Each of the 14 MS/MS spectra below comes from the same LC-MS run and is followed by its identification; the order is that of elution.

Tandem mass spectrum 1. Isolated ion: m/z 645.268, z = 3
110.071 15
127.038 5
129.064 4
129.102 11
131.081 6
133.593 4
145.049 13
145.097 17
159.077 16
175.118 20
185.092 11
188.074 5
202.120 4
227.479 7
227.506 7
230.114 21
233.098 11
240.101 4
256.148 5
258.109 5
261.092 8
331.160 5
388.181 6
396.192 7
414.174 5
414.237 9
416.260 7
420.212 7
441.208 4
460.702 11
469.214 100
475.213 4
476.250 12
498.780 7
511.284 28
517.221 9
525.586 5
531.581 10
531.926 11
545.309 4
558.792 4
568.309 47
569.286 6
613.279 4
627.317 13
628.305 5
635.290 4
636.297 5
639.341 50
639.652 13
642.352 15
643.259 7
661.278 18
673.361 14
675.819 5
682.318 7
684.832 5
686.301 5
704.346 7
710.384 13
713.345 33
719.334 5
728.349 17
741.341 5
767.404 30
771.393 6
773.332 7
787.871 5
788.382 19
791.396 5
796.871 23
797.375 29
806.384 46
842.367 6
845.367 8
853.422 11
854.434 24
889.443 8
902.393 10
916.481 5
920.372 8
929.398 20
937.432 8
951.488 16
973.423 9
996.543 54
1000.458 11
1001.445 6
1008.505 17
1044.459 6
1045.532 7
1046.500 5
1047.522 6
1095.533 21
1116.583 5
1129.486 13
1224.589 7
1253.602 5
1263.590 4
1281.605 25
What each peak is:
175.12,y1 +R
713.35,y6
842.37,y7 +E
929.40,y8 +S
1000.46,y9 +A
1129.49,y10 +E
686.30,y13++ +GGQ
773.33,y15++ +SS
261.09,b2 +ME
233.10,a2
110.07,immonium H
Best candidate: MEQSSGGQEASEANSHER 0.90
Bonds covered: 9 of 17
Precursor neutral mass: 1932.782 Da

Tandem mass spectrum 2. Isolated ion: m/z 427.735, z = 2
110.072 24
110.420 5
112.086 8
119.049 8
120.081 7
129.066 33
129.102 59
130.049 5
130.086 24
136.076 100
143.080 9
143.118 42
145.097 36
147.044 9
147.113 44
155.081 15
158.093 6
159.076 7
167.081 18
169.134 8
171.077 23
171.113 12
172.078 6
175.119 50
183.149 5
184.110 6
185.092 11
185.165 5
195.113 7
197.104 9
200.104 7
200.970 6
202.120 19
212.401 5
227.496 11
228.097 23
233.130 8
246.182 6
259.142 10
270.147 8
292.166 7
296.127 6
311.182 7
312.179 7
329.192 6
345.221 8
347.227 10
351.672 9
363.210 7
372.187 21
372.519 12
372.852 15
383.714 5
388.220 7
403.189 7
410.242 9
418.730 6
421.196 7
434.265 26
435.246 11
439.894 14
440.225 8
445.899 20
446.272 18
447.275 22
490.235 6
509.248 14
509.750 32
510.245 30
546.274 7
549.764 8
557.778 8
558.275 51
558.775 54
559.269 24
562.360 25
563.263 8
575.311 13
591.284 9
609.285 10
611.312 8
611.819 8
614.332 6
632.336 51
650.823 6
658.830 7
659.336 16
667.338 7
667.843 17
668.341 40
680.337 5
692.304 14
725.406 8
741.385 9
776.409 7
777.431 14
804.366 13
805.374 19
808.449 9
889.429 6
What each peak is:
147.11,y1 +K
246.18,y2 +V
347.23,y3 +T
434.27,y4 +S
562.36,y5 +K
725.41,y6 +Y
363.21,y6++
130.05,b1 +[Acetyl]-S
609.29,b5
129.10,y1-H2O
130.09,y1-NH3
490.24,b4-H2O
591.28,b5-H2O
418.73,prec-H2O++
136.08,immonium Y
Best candidate: [Acetyl]-SYKSTVK 0.99
Bonds covered: 6 of 6
Precursor neutral mass: 853.455 Da

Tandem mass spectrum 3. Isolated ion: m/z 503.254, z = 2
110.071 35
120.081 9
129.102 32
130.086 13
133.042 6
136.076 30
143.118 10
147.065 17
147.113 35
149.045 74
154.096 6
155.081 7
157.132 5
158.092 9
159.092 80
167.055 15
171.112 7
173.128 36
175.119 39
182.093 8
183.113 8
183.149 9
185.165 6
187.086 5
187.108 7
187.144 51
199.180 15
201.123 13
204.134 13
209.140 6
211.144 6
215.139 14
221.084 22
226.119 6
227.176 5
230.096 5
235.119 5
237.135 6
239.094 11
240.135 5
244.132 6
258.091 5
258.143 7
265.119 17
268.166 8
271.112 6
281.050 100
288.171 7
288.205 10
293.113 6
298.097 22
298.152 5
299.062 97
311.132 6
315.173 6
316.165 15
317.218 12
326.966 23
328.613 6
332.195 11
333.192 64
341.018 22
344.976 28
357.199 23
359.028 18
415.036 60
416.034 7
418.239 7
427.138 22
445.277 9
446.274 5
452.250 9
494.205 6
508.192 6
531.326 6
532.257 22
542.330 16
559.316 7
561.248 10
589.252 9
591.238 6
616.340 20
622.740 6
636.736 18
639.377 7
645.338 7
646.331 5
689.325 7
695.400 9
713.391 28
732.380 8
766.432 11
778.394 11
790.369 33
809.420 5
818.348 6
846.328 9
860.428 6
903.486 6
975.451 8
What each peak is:
175.12,y1 +R
288.21,y2 +L
559.32,y5 +AAE
616.34,y6 +G
713.39,y7 +P
357.20,y7++
293.11,b2 +YE
589.25,b6
158.09,y1-NH3
265.12,a2
136.08,immonium Y
Best candidate: YEPGAAELR 0.90
Bonds covered: 6 of 8
Precursor neutral mass: 1004.493 Da

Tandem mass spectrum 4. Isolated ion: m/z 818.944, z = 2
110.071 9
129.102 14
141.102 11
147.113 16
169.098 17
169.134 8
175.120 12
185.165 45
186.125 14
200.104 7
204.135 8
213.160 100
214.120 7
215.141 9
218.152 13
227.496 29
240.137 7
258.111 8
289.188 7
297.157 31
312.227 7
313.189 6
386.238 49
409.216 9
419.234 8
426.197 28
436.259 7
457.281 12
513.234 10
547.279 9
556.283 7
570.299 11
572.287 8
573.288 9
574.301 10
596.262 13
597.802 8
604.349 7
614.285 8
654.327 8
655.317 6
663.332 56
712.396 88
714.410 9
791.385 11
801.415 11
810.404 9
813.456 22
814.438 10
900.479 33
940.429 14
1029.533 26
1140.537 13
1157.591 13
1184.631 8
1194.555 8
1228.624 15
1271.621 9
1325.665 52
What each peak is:
147.11,y1 +K
218.15,y2 +A
289.19,y3 +A
386.24,y4 +P
457.28,y5 +A
712.40,y8 +PGT
813.46,y9 +T
900.48,y10 +S
1029.53,y11 +E
1157.59,y12 +Q
1228.62,y13 +A
1325.67,y14 +P
663.33,y14++
213.16,b2 +VL
312.23,b3 +V
129.10,y1-H2O
1140.54,y12-NH3
570.30,y12-H2O++
654.33,y14-H2O++
185.17,a2
141.10,internal PA-CO
169.10,internal PA
200.10,internal AQ
258.11,internal QE
297.16,internal PAQ
426.20,internal PAQE
513.23,internal PAQES
Best candidate: VLVPAQESTPGTAPAAK 0.99
Bonds covered: 13 of 16
Precursor neutral mass: 1635.873 Da

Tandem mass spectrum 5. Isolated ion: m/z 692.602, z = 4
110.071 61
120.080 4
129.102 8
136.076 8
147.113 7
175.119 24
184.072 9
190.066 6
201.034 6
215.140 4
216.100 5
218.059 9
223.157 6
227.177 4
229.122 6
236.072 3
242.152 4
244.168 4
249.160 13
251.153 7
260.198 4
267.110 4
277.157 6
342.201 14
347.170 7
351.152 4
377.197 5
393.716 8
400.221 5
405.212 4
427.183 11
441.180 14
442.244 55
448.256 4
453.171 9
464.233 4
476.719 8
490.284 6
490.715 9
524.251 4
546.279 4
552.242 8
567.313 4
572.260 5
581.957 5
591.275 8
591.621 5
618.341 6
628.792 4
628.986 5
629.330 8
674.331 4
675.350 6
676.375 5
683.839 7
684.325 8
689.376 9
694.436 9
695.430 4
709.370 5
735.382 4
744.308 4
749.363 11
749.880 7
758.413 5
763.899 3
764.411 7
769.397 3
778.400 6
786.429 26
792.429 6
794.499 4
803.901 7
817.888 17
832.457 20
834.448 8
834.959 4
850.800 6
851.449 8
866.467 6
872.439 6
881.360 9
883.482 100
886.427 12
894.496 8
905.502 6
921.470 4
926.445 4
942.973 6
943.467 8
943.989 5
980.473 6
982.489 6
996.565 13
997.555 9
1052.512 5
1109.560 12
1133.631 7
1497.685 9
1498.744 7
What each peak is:
175.12,y1 +R
377.20,y3 +AM
490.28,y4 +L
618.34,y5 +Q
689.38,y6 +A
786.43,y7 +P
393.72,y7++
883.48,y8 +P
442.24,y8++
996.57,y9 +L
1133.63,y10 +H
567.31,y10++
894.50,y15++
850.80,y22+++
218.06,b2 +GC[Carbamidomethyl]
744.31,b7
881.36,b8 +H
441.18,b8++
490.72,b9++ +V
628.79,b11++ +YL
749.36,b13++ +QL
817.89,b14++ +H
886.43,b15++ +H
591.28,b15+++
942.97,b16++ +L
628.99,b16+++
769.40,y7-NH3
866.47,y8-NH3
982.49,b17-H2O++
190.07,a2
242.15,internal LQ
249.16,internal YL-CO
277.16,internal YL
405.21,internal YLQ
110.07,immonium H
136.08,immonium Y
943.47,b16++ isotope
Best candidate: GC[Carbamidomethyl]GPEKDHVYLQLHHLPPAQLAMR 0.99
Bonds covered: 15 of 23
Precursor neutral mass: 2766.379 Da

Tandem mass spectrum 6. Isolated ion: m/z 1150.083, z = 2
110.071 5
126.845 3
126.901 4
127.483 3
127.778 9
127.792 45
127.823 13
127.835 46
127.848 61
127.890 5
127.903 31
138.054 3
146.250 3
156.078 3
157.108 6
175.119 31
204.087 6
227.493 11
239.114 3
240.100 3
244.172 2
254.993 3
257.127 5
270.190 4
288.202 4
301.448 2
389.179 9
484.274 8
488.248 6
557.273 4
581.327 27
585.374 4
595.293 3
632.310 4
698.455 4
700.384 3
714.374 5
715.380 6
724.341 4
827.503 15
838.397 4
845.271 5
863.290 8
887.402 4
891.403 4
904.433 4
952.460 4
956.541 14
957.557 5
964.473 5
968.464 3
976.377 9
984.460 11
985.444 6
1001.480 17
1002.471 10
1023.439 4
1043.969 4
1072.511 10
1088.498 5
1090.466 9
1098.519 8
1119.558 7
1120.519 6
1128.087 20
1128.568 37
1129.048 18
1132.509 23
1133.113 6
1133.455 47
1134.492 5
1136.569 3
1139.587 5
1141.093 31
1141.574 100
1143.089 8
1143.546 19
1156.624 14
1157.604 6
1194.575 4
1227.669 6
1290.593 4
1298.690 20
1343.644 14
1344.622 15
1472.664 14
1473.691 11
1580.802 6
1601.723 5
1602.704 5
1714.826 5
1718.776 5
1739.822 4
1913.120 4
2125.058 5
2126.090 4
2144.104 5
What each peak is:
175.12,y1 +R
632.31,y7
904.43,y10 +SQG
1001.48,y11 +P
1072.51,y12 +A
1143.55,y13 +A
1343.64,y15 +AE
1472.66,y16 +E
1601.72,y17 +E
1714.83,y18 +I
270.19,b2 +RL
585.37,b5 +TTI
698.46,b6 +I
827.50,b7 +E
956.54,b8 +E
1156.62,b10 +AE
1227.67,b11 +A
1298.69,b12 +A
2125.06,b22
157.11,y1-H2O
557.27,y6-H2O
887.40,y10-NH3
984.46,y11-NH3
1139.59,b10-NH3
1141.09,prec-H2O++
1141.57,prec-NH3++
Best candidate: RLTTIIEEAEAAPSQGGGASGQR 0.99
Bonds covered: 11 of 22
Precursor neutral mass: 2298.151 Da

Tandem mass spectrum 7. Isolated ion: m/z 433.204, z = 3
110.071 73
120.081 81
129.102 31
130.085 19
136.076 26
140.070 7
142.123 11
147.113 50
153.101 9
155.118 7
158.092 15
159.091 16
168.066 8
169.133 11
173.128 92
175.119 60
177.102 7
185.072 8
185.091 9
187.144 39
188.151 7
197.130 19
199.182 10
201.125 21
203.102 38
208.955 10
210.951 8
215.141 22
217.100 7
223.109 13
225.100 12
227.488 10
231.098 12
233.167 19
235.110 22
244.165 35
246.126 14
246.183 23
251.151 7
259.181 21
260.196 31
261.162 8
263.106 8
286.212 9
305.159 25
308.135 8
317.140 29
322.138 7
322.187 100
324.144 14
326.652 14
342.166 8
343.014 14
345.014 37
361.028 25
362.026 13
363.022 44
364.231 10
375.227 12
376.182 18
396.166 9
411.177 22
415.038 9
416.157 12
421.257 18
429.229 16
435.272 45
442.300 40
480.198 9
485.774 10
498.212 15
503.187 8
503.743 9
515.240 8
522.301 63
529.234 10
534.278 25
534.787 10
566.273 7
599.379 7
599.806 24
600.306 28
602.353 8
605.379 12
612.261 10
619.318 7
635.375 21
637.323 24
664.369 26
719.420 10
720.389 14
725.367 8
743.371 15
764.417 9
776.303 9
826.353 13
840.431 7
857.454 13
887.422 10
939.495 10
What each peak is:
175.12,y1 +R
322.19,y2 +F
435.27,y3 +L
522.30,y4 +S
637.32,y5 +D
887.42,y7 +SY
342.17,y8+++ +H
411.18,b3 +SWH
498.21,b4 +S
776.30,b6 +YD
158.09,y1-NH3
305.16,y2-NH3
619.32,y5-H2O
503.74,y8-H2O++
480.20,b4-H2O
322.14,b5-H2O++
246.13,a2
503.19,internal HSYD
110.07,immonium H
120.08,immonium F
136.08,immonium Y
159.09,immonium W
Best candidate: SWHSYDSLFR 0.99
Bonds covered: 8 of 9
Precursor neutral mass: 1296.590 Da

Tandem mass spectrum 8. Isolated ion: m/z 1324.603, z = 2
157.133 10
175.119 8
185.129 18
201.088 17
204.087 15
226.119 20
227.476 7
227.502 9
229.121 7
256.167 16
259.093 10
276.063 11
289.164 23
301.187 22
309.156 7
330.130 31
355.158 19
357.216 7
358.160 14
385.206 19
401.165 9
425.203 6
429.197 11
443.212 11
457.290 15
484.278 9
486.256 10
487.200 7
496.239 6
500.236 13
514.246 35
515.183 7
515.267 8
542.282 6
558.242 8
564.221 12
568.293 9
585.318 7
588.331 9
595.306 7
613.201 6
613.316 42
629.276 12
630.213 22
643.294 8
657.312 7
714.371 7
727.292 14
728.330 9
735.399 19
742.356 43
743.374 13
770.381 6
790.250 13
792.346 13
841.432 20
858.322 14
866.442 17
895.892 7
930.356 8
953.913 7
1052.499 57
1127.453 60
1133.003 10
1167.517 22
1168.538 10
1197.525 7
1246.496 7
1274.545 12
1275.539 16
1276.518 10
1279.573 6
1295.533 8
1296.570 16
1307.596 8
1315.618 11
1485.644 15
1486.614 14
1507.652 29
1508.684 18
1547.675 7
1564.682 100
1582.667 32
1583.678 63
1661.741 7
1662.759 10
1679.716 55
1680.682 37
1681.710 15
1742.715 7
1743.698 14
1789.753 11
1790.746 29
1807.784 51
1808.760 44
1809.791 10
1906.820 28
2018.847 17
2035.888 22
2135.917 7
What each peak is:
301.19,y3 +PGK
457.29,y4 +R
588.33,y5 +M
735.40,y6 +F
866.44,y7 +M
1052.50,y9 +GE
1167.52,y10 +D
1296.57,y11 +E
1507.65,y13 +PN
1564.68,y14 +G
1679.72,y15 +D
1807.78,y16 +Q
1906.82,y17 +V
953.91,y17++
2035.89,y18 +E
185.13,b2 +AL
256.17,b3 +A
385.21,b4 +E
514.25,b5 +E
613.32,b6 +V
742.36,b7 +E
841.43,b8 +V
1547.68,y14-NH3
1789.75,y16-H2O
1790.75,y16-NH3
895.89,y16-NH3++
2018.85,y18-NH3
496.24,b5-H2O
595.31,b6-H2O
157.13,a2
357.22,a4
486.26,a5
714.37,a7
1315.62,prec-H2O++
201.09,internal AE
229.12,internal EV
259.09,internal EE
330.13,internal AEE
358.16,internal EEV
429.20,internal AEEV
443.21,internal LAEE
487.20,internal EEVE
Best candidate: ALAEEVEVQDGPNEDGEMFMRPGK 0.99
Bonds covered: 18 of 23
Precursor neutral mass: 2647.191 Da

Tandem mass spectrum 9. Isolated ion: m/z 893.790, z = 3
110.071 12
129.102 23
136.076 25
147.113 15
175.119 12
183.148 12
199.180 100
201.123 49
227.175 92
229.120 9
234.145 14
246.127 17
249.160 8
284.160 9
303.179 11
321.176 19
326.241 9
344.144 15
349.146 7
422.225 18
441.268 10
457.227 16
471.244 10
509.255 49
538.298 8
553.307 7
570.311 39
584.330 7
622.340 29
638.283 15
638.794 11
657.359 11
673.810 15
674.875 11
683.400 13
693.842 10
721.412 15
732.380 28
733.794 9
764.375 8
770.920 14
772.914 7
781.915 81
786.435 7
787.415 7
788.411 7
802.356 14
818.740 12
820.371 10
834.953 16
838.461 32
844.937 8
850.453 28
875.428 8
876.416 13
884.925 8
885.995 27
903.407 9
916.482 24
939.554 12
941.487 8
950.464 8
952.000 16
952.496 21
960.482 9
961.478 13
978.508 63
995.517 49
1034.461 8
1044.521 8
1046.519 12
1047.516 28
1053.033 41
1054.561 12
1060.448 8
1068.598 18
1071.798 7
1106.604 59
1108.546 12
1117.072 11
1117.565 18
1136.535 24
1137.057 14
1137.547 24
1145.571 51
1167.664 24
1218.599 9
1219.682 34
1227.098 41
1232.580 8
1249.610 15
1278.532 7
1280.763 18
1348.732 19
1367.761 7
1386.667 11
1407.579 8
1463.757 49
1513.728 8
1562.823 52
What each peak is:
175.12,y1 +R
553.31,y9++
657.36,y11++ +AH
770.92,y13++ +NI
834.95,y14++ +Q
916.48,y15++ +Y
952.00,y16++ +A
995.52,y17++ +S
1053.03,y18++ +D
1145.57,y20++ +GQ
1227.10,y21++ +Y
227.18,b2 +LL
1044.52,y18-NH3++
1108.55,y19-NH3++
1137.06,y20-NH3++
1218.60,y21-NH3++
199.18,a2
457.23,internal HYR
110.07,immonium H
136.08,immonium Y
952.50,y16++ isotope
Best candidate: LLYGQDSAYQNIAHYRPISNISR 0.99
Bonds covered: 11 of 22
Precursor neutral mass: 2678.348 Da

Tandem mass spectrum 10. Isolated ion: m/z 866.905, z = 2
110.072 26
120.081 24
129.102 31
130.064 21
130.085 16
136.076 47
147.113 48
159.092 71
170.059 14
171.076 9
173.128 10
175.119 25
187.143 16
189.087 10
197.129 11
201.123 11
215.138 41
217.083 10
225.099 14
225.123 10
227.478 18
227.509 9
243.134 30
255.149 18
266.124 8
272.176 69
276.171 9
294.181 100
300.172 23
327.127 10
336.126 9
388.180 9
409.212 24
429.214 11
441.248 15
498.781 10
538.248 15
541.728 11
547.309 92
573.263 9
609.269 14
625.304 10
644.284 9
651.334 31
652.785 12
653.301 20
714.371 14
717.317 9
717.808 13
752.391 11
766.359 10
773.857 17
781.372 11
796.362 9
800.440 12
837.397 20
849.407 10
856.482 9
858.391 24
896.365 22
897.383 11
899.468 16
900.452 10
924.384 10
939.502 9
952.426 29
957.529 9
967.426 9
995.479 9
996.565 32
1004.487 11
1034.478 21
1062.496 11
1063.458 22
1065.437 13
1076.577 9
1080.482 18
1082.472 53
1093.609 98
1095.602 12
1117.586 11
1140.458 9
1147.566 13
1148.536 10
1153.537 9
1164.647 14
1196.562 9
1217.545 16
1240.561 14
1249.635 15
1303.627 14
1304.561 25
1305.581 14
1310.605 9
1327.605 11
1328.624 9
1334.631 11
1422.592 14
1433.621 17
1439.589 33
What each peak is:
147.11,y1 +K
294.18,y2 +F
441.25,y3 +F
995.48,y8
1153.54,y10 +AS
1240.56,y11 +S
1327.61,y12 +S
243.13,b2 +EL
129.10,y1-H2O
130.09,y1-NH3
276.17,y2-H2O
849.41,y7-NH3
1310.61,y12-NH3
225.12,b2-H2O
388.18,b3-H2O
1422.59,b13-NH3
215.14,a2
858.39,prec-NH3++
327.13,internal PND
573.26,internal PNDVF
120.08,immonium F
136.08,immonium Y
Best candidate: ELYSSASEPNDVFFK 0.99
Bonds covered: 8 of 14
Precursor neutral mass: 1731.795 Da

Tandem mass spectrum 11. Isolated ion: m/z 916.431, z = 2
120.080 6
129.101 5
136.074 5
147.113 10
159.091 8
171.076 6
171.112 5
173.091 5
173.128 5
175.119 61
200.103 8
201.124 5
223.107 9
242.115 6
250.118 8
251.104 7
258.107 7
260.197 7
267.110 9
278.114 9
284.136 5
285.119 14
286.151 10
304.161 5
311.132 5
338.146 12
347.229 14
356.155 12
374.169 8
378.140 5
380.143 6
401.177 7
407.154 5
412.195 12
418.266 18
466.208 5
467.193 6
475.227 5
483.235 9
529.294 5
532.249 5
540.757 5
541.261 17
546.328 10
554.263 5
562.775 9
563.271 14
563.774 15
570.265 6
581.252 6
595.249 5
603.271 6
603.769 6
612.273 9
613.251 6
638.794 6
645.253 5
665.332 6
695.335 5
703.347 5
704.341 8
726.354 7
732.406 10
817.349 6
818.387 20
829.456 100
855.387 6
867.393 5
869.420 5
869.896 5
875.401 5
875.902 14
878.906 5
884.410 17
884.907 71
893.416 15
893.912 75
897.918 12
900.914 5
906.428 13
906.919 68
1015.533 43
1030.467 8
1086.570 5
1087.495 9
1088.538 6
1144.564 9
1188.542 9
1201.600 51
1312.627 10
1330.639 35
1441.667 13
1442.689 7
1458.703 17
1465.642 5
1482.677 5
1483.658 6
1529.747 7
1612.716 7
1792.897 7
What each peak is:
147.11,y1 +K
260.20,y2 +L
347.23,y3 +S
418.27,y4 +A
546.33,y5 +Q
732.41,y6 +W
829.46,y7 +P
1015.53,y8 +W
1144.56,y9 +E
1201.60,y10 +G
1330.64,y11 +E
1458.70,y12 +Q
1529.75,y13 +A
374.17,b5
129.10,y1-H2O
529.29,y5-NH3
1312.63,y11-H2O
1441.67,y12-NH3
285.12,b4-H2O
356.16,b5-H2O
613.25,b7-H2O
412.20,internal PWQ
483.24,internal PWQA
570.27,internal PWQAS
159.09,immonium W
Best candidate: GGSTAQEGEWPWQASLK 0.99
Bonds covered: 13 of 16
Precursor neutral mass: 1830.847 Da

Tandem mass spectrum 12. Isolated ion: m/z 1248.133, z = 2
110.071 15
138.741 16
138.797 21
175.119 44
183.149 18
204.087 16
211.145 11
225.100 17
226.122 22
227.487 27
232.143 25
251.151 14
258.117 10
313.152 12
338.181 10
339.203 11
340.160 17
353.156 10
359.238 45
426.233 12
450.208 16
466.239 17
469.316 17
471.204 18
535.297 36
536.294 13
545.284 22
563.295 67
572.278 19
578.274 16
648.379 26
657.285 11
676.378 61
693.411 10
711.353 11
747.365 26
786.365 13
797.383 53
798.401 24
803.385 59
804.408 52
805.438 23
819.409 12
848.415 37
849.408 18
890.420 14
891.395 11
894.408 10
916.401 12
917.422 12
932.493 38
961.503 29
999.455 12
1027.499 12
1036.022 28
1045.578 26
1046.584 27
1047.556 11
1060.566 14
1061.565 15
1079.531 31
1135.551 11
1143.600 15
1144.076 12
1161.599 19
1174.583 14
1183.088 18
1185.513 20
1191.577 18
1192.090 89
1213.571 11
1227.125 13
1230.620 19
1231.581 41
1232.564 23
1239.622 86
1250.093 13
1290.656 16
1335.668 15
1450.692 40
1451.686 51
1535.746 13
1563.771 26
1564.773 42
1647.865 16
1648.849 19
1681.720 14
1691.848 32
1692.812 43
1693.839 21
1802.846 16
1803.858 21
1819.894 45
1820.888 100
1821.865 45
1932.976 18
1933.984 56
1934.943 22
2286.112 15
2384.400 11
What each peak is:
175.12,y1 +R
359.24,y3 +LA
747.37,y7
848.42,y8 +T
961.50,y9 +L
1060.57,y10 +V
1161.60,y11 +T
1290.66,y12 +E
1450.69,y13 +C[Carbamidomethyl]
1563.77,y14 +I
1691.85,y15 +Q
1819.89,y16 +Q
1932.98,y17 +I
1191.58,y21++
211.15,b2 +IP
339.20,b3 +Q
426.23,b4 +S
563.30,b5 +H
676.38,b6 +I
932.49,b8 +QQ
1045.58,b9 +I
1647.87,b14
1143.60,y11-H2O
1802.85,y16-NH3
1183.09,y21-NH3++
545.28,b5-H2O
183.15,a2
535.30,a5
1239.62,prec-NH3++
313.15,internal PQS
338.18,internal SHI
353.16,internal QSH
450.21,internal PQSH
466.24,internal QSHI
110.07,immonium H
1046.58,b9 isotope
1061.57,y10 isotope
1451.69,y13 isotope
1564.77,y14 isotope
1803.86,y16-NH3 isotope
Best candidate: IPQSHIQQIC[Carbamidomethyl]ETVLTSGEDLAR 0.99
Bonds covered: 17 of 21
Precursor neutral mass: 2494.251 Da

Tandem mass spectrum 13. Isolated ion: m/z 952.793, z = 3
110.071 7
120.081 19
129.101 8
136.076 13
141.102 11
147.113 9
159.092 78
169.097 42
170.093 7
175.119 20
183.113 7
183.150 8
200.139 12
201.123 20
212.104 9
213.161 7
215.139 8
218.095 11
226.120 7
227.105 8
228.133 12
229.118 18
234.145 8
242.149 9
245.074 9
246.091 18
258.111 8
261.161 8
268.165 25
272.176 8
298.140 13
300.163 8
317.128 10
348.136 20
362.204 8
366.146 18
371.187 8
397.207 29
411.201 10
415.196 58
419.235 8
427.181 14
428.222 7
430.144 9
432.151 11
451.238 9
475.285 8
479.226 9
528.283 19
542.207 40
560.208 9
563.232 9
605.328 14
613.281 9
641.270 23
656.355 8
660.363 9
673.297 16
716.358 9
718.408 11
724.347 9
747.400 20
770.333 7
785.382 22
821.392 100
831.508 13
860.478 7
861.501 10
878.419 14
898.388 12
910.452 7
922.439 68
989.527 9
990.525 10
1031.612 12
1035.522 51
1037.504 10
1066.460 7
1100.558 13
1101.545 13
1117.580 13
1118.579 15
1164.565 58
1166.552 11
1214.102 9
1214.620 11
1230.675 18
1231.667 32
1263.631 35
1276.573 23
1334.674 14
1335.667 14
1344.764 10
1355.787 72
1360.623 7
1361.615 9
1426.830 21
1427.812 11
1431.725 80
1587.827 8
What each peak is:
175.12,y1 +R
724.35,y5
821.39,y6 +P
411.20,y6++
922.44,y7 +T
1035.52,y8 +I
1164.57,y9 +E
1263.63,y10 +V
1334.67,y11 +A
1431.73,y12 +P
716.36,y12++
229.12,b2 +DI
415.20,b3 +W
528.28,b4 +I
785.38,b6 +QE
201.12,a2
268.17,internal VPA
298.14,internal PEA
397.21,internal PAVE
427.18,internal EPEA
542.21,internal PEAED
120.08,immonium F
159.09,immonium W
1335.67,y11 isotope
Best candidate: DIWIQEPEAEDVPAVEITPSFWER 0.99
Bonds covered: 13 of 23
Precursor neutral mass: 2855.357 Da

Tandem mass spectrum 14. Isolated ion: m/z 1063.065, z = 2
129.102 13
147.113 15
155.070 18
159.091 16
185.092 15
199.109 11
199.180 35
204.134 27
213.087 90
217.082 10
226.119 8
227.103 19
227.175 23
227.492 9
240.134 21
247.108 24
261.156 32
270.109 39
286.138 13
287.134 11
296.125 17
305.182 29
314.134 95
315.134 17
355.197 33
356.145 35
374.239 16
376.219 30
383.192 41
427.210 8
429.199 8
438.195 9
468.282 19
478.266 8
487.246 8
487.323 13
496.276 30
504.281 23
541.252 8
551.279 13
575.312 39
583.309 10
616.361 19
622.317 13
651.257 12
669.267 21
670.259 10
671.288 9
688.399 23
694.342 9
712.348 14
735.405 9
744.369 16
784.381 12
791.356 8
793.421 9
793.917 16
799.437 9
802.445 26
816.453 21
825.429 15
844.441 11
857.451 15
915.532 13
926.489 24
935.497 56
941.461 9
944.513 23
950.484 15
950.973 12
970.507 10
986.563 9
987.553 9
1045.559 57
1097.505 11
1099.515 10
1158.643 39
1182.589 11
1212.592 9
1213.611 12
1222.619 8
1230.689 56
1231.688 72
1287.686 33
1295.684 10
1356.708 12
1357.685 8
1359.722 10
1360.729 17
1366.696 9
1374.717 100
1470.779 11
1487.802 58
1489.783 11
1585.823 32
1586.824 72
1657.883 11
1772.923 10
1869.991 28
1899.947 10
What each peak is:
147.11,y1 +K
261.16,y2 +N
374.24,y3 +L
487.32,y4 +I
616.36,y5 +E
802.45,y6 +W
915.53,y7 +L
986.56,y8 +A
1230.69,y10 +PF
1359.72,y11 +E
1585.82,y13 +PE
793.42,y13++
227.18,b2 +IL
129.10,y1-H2O
941.46,y16-NH3++
199.18,a2
159.09,immonium W
793.92,y13++ isotope
1231.69,y10 isotope
Best candidate: ILPDTPEEPFALWEILNK 0.99
Bonds covered: 12 of 17
Precursor neutral mass: 2124.115 Da

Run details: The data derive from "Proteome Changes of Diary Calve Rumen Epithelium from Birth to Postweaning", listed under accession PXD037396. Source organism: Bos taurus. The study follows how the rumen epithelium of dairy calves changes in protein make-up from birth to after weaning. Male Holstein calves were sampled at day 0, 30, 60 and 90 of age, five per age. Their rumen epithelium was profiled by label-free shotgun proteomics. Experimental condition: strain: Holstein; material: rumen epithelium. Proteins were digested with trypsin. Note that the data were acquired on Q Exactive HF with HCD fragmentation.